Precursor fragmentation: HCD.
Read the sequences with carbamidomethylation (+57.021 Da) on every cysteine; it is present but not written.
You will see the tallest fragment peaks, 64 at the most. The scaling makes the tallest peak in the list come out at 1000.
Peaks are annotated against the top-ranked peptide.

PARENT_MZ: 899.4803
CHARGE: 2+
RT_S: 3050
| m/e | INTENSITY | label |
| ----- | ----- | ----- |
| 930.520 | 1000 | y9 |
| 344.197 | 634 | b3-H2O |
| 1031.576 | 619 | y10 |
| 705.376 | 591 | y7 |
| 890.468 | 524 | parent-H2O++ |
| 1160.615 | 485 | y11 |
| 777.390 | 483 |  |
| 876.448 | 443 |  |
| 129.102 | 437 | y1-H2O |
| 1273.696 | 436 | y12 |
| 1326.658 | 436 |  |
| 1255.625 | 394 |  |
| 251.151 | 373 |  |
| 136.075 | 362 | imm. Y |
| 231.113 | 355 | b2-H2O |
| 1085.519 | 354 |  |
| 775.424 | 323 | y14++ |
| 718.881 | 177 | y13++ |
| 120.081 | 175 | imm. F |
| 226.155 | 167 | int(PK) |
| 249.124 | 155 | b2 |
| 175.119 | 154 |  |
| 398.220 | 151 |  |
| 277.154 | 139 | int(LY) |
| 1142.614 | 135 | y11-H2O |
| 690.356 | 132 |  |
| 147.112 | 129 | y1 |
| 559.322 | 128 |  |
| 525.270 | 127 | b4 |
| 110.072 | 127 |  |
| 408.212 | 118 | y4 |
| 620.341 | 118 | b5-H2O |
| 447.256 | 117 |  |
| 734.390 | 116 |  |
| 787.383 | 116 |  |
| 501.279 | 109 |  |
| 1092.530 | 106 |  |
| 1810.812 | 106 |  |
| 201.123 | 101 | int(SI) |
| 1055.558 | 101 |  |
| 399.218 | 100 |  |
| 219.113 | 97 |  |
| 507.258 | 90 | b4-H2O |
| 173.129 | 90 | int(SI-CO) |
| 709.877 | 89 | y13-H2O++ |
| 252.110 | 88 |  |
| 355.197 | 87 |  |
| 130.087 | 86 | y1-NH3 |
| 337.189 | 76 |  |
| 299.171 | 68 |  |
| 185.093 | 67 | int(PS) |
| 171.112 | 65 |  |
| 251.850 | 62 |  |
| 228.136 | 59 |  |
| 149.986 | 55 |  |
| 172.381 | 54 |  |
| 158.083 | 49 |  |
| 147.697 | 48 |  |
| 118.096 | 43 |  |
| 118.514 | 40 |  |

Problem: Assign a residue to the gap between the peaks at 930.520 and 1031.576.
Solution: gap=101.056; residue=threonine (T); residue mass=101.048

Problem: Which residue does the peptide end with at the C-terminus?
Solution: Lysine, K.

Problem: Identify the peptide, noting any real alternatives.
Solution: FTLYLETPKPSISSSK
Reliability: 90%
Alternative assignments: none